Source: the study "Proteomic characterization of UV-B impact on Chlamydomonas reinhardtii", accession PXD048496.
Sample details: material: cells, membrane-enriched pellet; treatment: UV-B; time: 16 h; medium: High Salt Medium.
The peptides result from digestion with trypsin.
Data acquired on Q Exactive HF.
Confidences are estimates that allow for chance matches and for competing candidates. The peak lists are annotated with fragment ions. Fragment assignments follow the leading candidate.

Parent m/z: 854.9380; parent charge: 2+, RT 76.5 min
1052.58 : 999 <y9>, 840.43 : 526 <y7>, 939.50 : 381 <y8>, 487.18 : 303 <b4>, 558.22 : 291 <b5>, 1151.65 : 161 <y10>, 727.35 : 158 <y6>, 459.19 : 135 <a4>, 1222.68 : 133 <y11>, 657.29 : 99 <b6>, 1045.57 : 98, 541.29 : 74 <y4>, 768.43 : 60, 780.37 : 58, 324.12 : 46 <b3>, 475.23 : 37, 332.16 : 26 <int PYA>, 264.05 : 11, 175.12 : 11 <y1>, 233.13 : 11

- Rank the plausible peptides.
  (-17.03)-QDPYAVLVLADQTHR
Confidence: very strong

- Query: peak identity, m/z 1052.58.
  The signal at m/z 1052.58 corresponds to y9, namely the last 9 residues (LVLADQTHR), charge 1+.

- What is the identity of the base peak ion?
  Peak at m/z 1052.58, assigned y9: the last 9 residues (LVLADQTHR), charge 1+.